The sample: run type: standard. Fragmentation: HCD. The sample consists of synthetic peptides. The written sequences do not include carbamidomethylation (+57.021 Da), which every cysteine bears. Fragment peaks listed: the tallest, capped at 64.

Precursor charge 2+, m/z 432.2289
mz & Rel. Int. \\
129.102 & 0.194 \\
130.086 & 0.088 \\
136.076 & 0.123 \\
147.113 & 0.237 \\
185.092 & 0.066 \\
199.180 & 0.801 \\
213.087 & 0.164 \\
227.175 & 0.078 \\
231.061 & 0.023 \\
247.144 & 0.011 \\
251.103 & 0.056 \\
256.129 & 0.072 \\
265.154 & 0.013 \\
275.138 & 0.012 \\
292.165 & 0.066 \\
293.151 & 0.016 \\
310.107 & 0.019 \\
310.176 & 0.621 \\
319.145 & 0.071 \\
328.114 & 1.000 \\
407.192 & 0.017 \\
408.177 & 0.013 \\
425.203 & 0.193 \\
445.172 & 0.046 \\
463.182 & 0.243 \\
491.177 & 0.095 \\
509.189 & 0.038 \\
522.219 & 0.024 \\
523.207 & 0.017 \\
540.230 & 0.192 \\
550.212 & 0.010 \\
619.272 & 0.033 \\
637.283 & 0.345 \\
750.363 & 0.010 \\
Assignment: LLPDDYK (0.99)
Modified residues: none | Elemental formula: C40H62N8O13 | Error: -0.4 ppm | Bonds covered: 6 of 6 | Observed mass: 862.443 Da | Order not fixed by the main ion series: none
Peak annotations: 147.113 y1, 310.176 y2, 425.203 y3, 540.230 y4, 637.283 y5, 319.145 y5^2, 750.363 y6, 227.175 b2, 129.102 y1-18, 130.086 y1-17, 292.165 y2-18, 293.151 y2-17, 407.192 y3-18, 408.177 y3-17, 522.219 y4-18, 523.207 y4-17, 619.272 y5-18, 199.180 a2, 185.092 PD-28 internal, 213.087 PD internal, 231.061 DD internal, 328.114 PDD internal, 491.177 PDDY internal, 136.076 immonium Y